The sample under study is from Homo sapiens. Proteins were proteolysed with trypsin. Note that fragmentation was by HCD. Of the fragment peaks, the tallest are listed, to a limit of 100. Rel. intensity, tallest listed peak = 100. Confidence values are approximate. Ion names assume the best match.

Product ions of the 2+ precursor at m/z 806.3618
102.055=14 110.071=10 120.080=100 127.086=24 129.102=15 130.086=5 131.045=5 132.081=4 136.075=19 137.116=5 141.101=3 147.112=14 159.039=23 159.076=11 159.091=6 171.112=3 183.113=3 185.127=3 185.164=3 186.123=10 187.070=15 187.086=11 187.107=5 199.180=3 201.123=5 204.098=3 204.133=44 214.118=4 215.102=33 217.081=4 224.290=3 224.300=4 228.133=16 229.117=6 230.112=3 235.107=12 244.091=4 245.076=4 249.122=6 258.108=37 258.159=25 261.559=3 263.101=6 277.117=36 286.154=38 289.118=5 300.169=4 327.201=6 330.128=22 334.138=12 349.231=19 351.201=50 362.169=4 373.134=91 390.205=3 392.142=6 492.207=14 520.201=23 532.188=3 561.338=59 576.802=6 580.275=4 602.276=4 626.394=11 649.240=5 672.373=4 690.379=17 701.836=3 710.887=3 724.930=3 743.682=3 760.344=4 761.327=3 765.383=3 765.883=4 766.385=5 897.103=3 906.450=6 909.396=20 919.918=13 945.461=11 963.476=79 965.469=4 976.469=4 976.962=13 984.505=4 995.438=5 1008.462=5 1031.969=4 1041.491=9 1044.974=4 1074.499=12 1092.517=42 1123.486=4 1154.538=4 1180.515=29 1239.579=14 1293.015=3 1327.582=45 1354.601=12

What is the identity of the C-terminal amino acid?
Residue: lysine (K).

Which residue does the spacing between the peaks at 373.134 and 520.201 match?
gap=147.067; residue=phenylalanine (F); residue mass=147.068

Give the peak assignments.
m/z 147.11: y1
m/z 204.13: y2
m/z 351.20: y3
m/z 561.34: y5
m/z 690.38: y6
m/z 906.45: y8
m/z 963.48: y9
m/z 1092.52: y10
m/z 1239.58: y11
m/z 1354.60: y12
m/z 159.04: b1
m/z 258.11: b2
m/z 373.13: b3
m/z 520.20: b4
m/z 649.24: b5
m/z 129.10: y1-H2O
m/z 130.09: y1-NH3
m/z 186.12: y2-H2O
m/z 187.11: y2-NH3
m/z 672.37: y6-H2O
m/z 945.46: y9-H2O
m/z 1074.50: y10-H2O
m/z 131.05: a1
m/z 230.11: a2
m/z 492.21: a4
m/z 159.08: internal-GT
m/z 187.07: internal-EG
m/z 215.10: internal-VD
m/z 217.08: internal-TD
m/z 235.11: internal-DF-CO
m/z 245.08: internal-DE
m/z 249.12: internal-FE-CO
m/z 263.10: internal-DF
m/z 277.12: internal-FE
m/z 334.14: internal-FEG
m/z 362.17: internal-VDF
m/z 392.14: internal-DFE
m/z 102.06: imm. E
m/z 120.08: imm. F

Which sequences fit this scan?
[+43.0058]-DVDFEGTDEPIFGK
Match confidence: 99%
Also possible: none